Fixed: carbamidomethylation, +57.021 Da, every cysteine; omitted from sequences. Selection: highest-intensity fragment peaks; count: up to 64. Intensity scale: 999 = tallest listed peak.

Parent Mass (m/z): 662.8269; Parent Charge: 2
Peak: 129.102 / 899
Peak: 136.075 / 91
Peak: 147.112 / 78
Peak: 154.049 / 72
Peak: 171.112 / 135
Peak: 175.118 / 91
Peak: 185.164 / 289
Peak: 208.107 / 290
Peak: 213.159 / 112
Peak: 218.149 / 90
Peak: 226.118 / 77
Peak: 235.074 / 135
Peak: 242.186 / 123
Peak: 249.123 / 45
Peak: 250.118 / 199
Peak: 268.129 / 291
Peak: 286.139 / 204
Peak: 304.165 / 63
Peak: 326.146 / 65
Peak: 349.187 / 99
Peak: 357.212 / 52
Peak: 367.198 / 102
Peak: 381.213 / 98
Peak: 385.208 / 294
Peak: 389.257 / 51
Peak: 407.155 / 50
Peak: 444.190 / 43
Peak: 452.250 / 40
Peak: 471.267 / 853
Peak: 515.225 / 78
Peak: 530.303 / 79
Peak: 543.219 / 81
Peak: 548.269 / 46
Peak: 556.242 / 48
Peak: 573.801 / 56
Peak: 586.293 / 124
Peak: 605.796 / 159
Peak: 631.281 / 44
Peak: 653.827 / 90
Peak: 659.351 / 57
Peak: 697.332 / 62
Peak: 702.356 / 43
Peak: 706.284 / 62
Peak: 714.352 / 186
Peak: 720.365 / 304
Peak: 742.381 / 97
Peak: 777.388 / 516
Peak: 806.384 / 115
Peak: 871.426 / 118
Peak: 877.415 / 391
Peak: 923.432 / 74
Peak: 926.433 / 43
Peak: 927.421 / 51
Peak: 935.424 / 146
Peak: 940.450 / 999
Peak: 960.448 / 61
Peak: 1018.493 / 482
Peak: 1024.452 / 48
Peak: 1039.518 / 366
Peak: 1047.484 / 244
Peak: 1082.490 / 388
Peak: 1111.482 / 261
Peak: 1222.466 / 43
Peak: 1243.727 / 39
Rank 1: (ac)-DKVYGPGNAYAK, moderate; else DK(ac)VYGPGNAYAK, very low
The site of the modification is ambiguous.
Source protein: Outer membrane protein beta-barrel domain-containing protein (Fjoh_1517, A5FJR6)
Assignments for the leading candidate: y9 (940.450) | y1-H2O (129.102) | y8 (777.388) | y10 (1039.518) | y7 (720.365) | b3 (385.208) | b2-H2O (268.129) | b2 (286.139) | b3-H2O (367.198) | y3 (381.213) | immonium Y (136.075) | y2 (218.149) | p-H2O++ (653.827) | y1 (147.112) | y9-NH3 (923.432) | int GPGN (326.146) | a3 (357.212) | b9-NH3 (927.421) | b4 (548.269) | b9-H2O (926.433) | y4 (452.250)

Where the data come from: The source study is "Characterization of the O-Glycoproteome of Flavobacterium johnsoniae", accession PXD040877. Origin (species): Flavobacterium johnsoniae UW101. Recorded for this sample: strain: UW101; extract: SDS-PAGE gel bands, trypsin digest. Digestion of the proteins employed trypsin. The spectra were recorded on Orbitrap Fusion Lumos.